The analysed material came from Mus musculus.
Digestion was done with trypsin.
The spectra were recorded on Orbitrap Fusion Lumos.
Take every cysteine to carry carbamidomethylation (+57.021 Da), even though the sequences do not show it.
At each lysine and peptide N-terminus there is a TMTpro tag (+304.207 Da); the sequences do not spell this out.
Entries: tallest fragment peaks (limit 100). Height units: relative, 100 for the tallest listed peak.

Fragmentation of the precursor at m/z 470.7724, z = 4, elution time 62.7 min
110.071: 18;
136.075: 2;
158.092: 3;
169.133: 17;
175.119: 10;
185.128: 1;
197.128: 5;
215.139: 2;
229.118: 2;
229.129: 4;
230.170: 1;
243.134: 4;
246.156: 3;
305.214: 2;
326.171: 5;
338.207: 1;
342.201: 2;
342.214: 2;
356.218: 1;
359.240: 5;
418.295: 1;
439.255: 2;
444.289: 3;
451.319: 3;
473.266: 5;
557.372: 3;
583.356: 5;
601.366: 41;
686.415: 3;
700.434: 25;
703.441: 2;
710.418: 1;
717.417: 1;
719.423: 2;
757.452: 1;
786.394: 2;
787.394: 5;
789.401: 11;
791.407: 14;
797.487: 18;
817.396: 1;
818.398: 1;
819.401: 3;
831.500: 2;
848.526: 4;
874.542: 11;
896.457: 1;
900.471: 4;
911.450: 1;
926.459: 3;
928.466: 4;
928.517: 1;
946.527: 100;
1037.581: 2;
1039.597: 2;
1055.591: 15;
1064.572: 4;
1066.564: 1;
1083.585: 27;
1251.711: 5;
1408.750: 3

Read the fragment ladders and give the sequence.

The precursor appears at m/z 470.7724 with charge 4+; its neutral mass is 1879.060 Da.

Take water plus a proton (19.018) as the start and read the y series from the C-terminus:
y1 175.119: +156.101 = R
y2 246.156: +71.037 = A
y3 359.240: +113.084 = L/I
y5 601.366: +242.126 = maybe E + L/I; order not shown
y6 700.434: +99.068 = V
y7 797.487: +97.053 = P
Delta mass, final y ion to intact peptide (MH+): 1082.58 = residues left unassigned

b series, read from the N-terminus, starting from a proton (1.007):
b(n) 703.441: +702.434 = residues left unassigned
b(n) 831.500: +128.059 = maybe Q, or A + G; order not shown
b(n) 946.527: +115.027 = D
b(n) 1083.585: +137.058 = H
b(n) 1408.750: +325.165 = residues left unassigned

From b 1408.750, y 601.366 and the neutral mass: 129.04 = E
From b 1408.750, y 359.240 and the neutral mass: 113.09 = L/I

Together the steps give {702.434}{128.059}DHPVELLAR, with each open stretch written as its mass. Mass does not tell L from I, so L stands for either.

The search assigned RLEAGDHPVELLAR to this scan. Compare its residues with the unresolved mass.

- (tmtpro)-RLE: calculated 702.435, observed 702.434
- AG: calculated 128.059, observed 128.059
Calculated mass 1879.060 Da; observed 1879.060 Da.

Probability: 0.99
Ions assigned: 110.071 [imm H], 158.092 [y1-17], 169.133 [int(PV-28)], 175.119 [y1], 185.128 [int(LA)], 197.128 [int(PV)], 215.139 [int(LE-28)], 229.118 [int(VE)], 229.129 [y2-17], 243.134 [int(LE)], 246.156 [y2], 305.214 [tag ion], 326.171 [int(PVE)], 338.207 [int(ELL-18)], 342.201 [int(VEL)], 342.214 [y3-17], 356.218 [int(ELL)], 359.240 [y3], 439.255 [int(PVEL)], 557.372 [b2-17], 583.356 [y5-18], 601.366 [y5], 686.415 [b3-17], 700.434 [y6], 703.441 [b3], 757.452 [b4-17], 797.487 [y7], 831.500 [b5], 928.517 [b6-18], 946.527 [b6], 1055.591 [a7], 1066.564 [b7-17], 1083.585 [b7], 1408.750 [b10]